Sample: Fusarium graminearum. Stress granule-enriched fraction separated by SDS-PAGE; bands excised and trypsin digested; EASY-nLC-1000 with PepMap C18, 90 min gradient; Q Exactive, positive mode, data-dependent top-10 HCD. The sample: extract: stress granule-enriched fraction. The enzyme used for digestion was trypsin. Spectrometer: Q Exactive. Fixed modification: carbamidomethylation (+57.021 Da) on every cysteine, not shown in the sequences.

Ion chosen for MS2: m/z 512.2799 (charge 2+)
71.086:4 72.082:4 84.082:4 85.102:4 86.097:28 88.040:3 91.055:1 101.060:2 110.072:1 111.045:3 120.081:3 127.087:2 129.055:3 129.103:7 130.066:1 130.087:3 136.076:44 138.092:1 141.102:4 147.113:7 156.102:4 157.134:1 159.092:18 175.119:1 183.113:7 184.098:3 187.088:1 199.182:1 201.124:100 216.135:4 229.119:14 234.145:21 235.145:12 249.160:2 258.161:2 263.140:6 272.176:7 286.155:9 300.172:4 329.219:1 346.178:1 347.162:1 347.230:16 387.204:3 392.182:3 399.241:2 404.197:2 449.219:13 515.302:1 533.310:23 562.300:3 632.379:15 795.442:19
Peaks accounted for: 201.124: a2, 136.076: Y immonium, 86.097: L/I immonium, 533.310: y4, 234.145: y2, 795.442: y6, 159.092: W immonium, 347.230: y3, 632.379: y5, 229.119: b2, 449.219: internal-YVW, 235.145: internal-YV-28, 286.155: internal-VW, 147.113: y1, 129.103: y1-18, 272.176: internal-WL-28, 263.140: internal-YV, 72.082: V immonium, 300.172: internal-WL, 84.082: K-17 immonium, 216.135: y2-18, 130.087: y1-17, 392.182: b3, 387.204: internal-WLS, 88.040: a1, 562.300: internal-LYVW, 258.161: internal-VW-28, 399.241: internal-VWL, 515.302: y4-18, 329.219: y3-18
Suggested sequence: DLYVWLSK
Certainty: very high
PTMs: none
Calculated mass: 1022.5437 Da
Precursor error: +1.5 ppm
Bonds covered: 6 of 7
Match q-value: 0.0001
Protein's organism: Gibberella zeae
Neutral mass: 1022.545 Da
Residues the ladder does not order: D1-L2